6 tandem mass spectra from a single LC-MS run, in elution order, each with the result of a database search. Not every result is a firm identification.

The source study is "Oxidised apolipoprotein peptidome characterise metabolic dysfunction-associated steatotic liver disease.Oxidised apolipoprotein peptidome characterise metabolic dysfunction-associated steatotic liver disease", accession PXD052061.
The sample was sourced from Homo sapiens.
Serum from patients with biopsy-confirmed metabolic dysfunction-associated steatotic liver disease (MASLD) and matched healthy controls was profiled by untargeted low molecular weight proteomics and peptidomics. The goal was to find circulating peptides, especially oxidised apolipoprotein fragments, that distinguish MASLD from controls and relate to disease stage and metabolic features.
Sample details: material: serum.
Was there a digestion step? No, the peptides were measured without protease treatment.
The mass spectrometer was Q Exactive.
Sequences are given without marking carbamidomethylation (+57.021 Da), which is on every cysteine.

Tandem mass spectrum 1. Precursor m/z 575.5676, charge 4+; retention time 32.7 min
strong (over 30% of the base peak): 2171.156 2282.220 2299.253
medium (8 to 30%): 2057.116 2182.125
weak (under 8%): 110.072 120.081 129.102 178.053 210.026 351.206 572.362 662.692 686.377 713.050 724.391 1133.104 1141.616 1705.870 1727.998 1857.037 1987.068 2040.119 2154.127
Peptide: KNAEELKARISASAEELRQR 90%
Error: +0.4 ppm | Matched intensity: 75%
Marked peaks:
m/z 572.362: y4
m/z 351.206: y5^2+
m/z 1727.998: y15
m/z 1857.037: y16
m/z 662.692: y17^3+
m/z 2057.116: y18
m/z 686.377: y18^3+
m/z 2171.156: y19
m/z 724.391: y19^3+
m/z 2154.127: y19-NH3
m/z 2299.253: p

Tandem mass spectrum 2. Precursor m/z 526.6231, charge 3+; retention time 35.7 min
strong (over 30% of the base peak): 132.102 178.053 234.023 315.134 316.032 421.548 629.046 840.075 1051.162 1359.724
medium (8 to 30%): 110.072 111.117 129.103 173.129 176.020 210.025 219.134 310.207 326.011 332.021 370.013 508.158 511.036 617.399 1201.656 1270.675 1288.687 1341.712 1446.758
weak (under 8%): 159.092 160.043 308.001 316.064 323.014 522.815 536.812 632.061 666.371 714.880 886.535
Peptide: KITHRIHWESASL 99%
Error: +0.0 ppm | Matched intensity: 27%
Marked peaks:
m/z 132.102: y1
m/z 219.134: y2
m/z 886.535: b7
m/z 536.812: b8^2+
m/z 1201.656: b9
m/z 1288.687: b10
m/z 1359.724: b11
m/z 1446.758: b12
m/z 1270.675: b10-H2O
m/z 1341.712: b11-H2O
m/z 714.880: b12-H2O^2+
m/z 110.072: Imm-H
m/z 159.092: Imm-W

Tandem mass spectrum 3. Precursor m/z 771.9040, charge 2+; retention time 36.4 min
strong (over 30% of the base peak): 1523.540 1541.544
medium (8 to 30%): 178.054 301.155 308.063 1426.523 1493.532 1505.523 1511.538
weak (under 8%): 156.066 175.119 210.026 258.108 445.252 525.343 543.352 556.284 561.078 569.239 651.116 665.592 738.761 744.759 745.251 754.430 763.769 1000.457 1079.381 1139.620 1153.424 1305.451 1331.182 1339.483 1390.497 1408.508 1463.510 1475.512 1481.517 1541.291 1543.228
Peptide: KTLSLPELEQQQE 60%; or another sequence or form 40%
Marked peaks:
m/z 1000.457: y8
m/z 543.352: b5
m/z 1139.620: b10
m/z 258.108: y2-H2O
m/z 525.343: b5-H2O

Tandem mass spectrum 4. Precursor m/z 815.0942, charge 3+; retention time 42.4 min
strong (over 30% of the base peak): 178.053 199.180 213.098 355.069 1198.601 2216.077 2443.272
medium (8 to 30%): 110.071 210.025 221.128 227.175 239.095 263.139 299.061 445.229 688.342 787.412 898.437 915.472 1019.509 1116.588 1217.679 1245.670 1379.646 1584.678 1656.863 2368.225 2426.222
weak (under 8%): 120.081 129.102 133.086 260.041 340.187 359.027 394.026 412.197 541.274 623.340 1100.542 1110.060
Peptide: IIGGQKAKMGNFPWQVFTNIHG 90%
Error: -0.9 ppm | Matched intensity: 54%
Marked peaks:
m/z 213.098: y2
m/z 541.274: y5
m/z 688.342: y6
m/z 787.412: y7
m/z 915.472: y8
m/z 1198.601: y10
m/z 227.175: b2
m/z 1245.670: b12
m/z 623.340: b12^2+
m/z 1656.863: b15
m/z 2368.225: b21
m/z 898.437: y8-NH3
m/z 1100.542: y20-NH3^2+
m/z 199.180: a2
m/z 1217.679: a12
m/z 2443.272: p
m/z 412.197: int PWQ
m/z 110.071: Imm-H
m/z 120.081: Imm-F

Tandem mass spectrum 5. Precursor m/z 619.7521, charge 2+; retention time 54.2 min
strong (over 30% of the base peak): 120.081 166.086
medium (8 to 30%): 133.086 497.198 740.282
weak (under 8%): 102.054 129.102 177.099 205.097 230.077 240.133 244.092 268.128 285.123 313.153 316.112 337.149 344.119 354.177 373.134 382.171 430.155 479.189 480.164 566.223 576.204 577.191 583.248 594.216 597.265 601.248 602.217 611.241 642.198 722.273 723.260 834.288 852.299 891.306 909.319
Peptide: unassigned

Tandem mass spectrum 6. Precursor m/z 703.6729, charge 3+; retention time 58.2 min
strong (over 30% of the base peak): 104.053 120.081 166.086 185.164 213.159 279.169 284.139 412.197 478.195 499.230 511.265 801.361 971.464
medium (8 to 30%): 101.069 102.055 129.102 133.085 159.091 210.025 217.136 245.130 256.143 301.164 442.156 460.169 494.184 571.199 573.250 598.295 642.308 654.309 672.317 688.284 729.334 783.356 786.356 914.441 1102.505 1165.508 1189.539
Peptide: IVEGSDAEIGMSPWQVMLF 99%
Error: +0.5 ppm | Matched intensity: 79%
Marked peaks:
m/z 166.086: y1
m/z 279.169: y2
m/z 213.159: b2
m/z 672.317: b7
m/z 801.361: b8
m/z 914.441: b9
m/z 971.464: b10
m/z 1102.505: b11
m/z 1189.539: b12
m/z 654.309: b7-H2O
m/z 783.356: b8-H2O
m/z 185.164: a2
m/z 217.136: int ML-CO
m/z 245.130: int ML
m/z 256.143: int PW-CO
m/z 284.139: int PW
m/z 412.197: int PWQ
m/z 499.230: int SPWQ
m/z 511.265: int PWQV
m/z 642.308: int PWQVM
m/z 101.069: Imm-Q
m/z 102.055: Imm-E
m/z 104.053: Imm-M
m/z 120.081: Imm-F
m/z 159.091: Imm-W